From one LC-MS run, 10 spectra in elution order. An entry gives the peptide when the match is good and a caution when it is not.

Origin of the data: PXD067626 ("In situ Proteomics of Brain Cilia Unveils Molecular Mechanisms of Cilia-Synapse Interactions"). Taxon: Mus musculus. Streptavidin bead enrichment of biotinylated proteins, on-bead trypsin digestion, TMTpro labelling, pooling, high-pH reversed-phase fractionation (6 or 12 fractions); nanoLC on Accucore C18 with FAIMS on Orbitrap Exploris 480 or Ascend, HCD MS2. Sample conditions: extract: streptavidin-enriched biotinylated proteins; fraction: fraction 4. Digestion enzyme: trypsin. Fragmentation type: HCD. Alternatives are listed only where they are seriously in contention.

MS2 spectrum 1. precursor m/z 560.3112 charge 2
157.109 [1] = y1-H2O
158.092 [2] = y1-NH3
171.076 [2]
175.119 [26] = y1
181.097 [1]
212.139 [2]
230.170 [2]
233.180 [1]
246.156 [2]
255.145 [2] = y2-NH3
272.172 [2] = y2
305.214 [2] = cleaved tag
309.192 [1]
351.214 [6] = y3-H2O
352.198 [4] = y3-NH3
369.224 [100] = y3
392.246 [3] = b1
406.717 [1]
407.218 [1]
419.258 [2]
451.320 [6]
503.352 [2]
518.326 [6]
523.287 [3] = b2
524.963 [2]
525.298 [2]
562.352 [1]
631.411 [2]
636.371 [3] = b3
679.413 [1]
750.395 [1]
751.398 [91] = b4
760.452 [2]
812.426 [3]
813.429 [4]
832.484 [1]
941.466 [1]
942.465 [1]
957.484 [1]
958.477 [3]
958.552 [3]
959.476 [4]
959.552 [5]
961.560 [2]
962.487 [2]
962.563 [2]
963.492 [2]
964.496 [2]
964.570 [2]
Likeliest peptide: (+304.21)-SMIDPPR (confidence 99%)

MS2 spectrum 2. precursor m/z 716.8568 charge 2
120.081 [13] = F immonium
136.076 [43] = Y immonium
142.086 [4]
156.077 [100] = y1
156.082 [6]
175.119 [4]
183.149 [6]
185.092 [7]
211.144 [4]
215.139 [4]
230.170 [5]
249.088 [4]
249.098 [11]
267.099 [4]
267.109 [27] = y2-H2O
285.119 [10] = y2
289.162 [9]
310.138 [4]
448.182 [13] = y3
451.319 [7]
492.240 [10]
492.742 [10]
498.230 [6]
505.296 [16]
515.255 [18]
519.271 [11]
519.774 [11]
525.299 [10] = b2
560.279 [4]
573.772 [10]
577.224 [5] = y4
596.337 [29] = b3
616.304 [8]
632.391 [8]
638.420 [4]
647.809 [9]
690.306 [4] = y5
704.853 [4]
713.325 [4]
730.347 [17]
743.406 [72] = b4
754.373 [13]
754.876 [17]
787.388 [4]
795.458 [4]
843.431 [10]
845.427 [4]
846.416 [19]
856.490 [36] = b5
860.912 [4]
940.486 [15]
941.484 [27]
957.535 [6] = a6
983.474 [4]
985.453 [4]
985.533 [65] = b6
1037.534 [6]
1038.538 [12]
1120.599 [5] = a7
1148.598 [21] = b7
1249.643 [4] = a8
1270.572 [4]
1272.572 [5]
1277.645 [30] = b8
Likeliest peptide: (+304.21)-GYAFIEYEH (confidence 99%)

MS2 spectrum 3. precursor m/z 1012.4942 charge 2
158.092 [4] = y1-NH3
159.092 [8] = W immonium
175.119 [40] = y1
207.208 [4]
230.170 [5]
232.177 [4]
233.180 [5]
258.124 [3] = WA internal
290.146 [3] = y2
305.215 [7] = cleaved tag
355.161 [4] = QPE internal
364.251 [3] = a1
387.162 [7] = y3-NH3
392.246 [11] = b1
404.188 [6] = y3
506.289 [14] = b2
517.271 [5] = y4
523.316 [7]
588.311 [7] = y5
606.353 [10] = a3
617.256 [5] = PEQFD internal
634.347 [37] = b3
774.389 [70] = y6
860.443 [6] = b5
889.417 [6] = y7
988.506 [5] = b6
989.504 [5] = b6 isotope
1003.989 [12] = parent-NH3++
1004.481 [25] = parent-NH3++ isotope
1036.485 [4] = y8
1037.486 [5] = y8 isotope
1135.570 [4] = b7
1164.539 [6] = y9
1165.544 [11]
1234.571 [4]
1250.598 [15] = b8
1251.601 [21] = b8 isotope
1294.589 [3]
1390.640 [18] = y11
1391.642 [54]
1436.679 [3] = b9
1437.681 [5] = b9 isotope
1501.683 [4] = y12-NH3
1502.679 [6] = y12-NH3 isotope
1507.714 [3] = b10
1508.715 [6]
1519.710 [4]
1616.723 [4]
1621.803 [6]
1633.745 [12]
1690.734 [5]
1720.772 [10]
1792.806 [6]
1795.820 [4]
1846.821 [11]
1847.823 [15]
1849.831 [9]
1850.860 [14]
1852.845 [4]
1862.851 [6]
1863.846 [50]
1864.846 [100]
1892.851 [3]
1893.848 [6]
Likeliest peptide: (+304.21)-SNQPEQFDWAINDR (confidence 99%)

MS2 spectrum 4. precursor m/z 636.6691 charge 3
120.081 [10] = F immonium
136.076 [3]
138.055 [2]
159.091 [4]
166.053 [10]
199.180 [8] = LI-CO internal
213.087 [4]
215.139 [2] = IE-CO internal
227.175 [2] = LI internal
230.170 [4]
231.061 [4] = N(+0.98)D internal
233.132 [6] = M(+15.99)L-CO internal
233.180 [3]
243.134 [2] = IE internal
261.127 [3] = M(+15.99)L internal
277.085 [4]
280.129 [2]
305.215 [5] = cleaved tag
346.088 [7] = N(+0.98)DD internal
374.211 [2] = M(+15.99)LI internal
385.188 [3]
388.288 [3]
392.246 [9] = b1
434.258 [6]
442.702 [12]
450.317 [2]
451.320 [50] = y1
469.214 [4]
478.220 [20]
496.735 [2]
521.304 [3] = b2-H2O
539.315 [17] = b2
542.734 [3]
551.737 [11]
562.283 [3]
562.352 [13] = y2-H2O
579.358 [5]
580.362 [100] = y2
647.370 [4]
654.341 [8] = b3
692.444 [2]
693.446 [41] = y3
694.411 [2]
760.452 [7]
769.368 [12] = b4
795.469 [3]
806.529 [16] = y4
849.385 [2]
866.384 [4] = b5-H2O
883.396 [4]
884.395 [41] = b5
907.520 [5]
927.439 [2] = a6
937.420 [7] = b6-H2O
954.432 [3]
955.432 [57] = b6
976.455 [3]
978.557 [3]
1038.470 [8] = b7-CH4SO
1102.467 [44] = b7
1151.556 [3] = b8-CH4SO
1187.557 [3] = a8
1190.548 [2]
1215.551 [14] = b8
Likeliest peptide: (+304.21)-SFN(+0.98)DDAM(+15.99)LIEK(+304.21) (confidence 99%)

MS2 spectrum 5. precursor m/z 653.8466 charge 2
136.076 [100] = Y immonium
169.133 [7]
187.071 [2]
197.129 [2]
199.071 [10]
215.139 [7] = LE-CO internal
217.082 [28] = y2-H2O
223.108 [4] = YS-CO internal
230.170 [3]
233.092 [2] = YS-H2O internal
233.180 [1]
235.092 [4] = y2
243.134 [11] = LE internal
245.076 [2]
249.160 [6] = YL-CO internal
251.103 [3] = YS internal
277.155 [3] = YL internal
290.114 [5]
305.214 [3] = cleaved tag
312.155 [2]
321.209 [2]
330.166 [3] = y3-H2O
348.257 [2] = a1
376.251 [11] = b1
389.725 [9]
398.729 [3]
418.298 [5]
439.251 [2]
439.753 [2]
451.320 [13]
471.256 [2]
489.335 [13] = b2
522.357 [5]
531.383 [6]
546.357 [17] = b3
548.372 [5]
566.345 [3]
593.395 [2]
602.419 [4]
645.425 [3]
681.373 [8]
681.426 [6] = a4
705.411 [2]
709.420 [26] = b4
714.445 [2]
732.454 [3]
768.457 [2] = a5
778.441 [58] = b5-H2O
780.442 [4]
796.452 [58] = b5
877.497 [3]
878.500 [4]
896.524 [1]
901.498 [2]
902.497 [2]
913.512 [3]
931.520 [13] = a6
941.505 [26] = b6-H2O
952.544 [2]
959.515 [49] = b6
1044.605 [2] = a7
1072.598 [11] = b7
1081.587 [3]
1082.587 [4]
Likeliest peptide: (+304.21)-ALGYSYLES (confidence 99%)

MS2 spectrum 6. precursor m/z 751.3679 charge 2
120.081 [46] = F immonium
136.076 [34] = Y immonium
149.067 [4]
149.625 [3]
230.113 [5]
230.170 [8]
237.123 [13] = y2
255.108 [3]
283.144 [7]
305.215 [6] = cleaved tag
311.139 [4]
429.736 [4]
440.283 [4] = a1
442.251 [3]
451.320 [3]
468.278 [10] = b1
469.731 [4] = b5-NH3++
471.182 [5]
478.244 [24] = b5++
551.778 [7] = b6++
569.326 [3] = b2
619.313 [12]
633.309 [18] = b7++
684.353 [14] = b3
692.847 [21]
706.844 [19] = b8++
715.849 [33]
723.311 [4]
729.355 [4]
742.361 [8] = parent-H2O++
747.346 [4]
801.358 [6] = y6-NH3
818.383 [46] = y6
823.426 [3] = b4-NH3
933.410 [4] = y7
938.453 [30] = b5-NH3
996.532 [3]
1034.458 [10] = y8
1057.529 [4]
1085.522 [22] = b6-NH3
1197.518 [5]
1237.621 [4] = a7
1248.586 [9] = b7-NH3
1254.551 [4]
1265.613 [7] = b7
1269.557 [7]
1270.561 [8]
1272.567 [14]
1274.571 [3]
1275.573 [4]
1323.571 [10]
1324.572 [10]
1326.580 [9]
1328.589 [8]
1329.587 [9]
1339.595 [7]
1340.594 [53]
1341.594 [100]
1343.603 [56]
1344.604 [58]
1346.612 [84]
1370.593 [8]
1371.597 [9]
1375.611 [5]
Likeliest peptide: (+304.21)-YTDRDFYFA (confidence 99%)

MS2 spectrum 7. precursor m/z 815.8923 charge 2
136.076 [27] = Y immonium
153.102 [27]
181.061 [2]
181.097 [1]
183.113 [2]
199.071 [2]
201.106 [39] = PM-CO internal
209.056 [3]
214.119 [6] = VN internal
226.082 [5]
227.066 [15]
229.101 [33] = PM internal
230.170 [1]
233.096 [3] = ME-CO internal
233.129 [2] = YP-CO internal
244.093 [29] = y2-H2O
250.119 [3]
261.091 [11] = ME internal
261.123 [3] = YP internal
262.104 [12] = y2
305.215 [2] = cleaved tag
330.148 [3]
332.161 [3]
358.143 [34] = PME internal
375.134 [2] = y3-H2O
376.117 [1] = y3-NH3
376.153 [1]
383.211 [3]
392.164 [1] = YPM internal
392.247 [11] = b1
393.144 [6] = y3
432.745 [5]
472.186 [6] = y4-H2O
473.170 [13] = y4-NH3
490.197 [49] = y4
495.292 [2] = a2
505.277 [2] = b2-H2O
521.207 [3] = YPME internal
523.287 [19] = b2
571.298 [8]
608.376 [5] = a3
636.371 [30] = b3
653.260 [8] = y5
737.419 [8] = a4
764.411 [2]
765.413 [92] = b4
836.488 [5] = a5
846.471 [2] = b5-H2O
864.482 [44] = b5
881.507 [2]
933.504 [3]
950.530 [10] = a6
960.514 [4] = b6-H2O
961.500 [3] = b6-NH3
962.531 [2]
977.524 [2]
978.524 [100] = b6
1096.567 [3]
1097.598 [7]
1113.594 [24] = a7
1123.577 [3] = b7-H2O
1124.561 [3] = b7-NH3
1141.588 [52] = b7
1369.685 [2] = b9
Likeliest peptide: (+304.21)-SMLEVNYPMEN (confidence 99%)

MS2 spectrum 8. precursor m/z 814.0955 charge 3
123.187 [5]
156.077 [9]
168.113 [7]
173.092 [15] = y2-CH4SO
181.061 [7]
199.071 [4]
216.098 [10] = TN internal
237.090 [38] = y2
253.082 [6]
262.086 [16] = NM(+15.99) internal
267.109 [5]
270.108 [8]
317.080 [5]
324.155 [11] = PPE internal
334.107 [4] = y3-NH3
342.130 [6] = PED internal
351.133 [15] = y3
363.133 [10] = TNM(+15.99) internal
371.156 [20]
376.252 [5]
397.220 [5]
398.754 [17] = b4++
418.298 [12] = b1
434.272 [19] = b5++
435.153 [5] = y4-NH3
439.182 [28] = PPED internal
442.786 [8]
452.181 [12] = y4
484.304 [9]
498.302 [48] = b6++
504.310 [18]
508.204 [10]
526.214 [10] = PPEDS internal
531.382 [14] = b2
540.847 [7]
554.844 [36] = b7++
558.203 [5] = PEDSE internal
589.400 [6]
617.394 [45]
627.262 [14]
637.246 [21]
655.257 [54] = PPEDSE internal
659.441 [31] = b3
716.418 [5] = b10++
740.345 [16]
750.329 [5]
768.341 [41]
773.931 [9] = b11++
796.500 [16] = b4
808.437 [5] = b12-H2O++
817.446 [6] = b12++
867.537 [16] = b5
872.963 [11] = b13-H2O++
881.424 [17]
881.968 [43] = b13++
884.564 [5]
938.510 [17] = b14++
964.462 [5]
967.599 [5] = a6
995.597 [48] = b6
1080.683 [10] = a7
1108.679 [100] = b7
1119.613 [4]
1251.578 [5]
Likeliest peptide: (+304.21)-LIQHAQIPPEDSEIITNM(+15.99)A (confidence 99%)

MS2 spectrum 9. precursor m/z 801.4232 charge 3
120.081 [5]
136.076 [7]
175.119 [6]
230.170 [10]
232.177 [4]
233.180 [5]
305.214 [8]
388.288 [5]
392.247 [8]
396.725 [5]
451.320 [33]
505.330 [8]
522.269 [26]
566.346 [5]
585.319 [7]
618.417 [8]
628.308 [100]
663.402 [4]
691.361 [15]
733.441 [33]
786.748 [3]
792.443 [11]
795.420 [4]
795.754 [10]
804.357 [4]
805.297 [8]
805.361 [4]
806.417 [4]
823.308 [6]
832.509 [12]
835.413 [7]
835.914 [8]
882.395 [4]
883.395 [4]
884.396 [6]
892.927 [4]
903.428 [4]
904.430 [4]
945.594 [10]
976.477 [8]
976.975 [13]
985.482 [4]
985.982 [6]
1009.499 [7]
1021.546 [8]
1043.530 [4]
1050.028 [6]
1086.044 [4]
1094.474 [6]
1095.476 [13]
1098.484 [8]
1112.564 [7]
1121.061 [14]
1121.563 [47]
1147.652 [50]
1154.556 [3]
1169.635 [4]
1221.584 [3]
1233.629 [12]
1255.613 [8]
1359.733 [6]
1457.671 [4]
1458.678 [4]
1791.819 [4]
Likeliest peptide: unidentified

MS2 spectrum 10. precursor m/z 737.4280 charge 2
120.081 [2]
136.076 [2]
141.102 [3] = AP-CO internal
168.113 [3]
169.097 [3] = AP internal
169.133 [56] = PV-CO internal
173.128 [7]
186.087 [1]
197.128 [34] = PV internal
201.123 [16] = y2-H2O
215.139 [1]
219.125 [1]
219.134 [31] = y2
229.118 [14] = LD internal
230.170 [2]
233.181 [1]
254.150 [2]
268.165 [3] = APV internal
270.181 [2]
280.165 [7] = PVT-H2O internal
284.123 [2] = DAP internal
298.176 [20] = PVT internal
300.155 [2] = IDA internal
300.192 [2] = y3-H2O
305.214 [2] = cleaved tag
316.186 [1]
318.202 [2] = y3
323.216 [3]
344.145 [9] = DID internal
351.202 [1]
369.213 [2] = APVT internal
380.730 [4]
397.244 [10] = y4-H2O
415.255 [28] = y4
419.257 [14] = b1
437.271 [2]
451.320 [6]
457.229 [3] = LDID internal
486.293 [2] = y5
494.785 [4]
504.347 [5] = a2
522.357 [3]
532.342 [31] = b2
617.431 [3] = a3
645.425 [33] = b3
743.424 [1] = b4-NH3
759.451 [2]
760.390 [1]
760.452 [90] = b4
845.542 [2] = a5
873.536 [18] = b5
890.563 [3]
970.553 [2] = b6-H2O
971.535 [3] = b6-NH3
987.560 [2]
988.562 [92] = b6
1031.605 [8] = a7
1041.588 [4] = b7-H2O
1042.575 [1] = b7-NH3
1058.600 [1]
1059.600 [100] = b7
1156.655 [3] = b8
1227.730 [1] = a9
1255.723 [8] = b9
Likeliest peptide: (+304.21)-NLLDIDAPVTV (confidence 99%)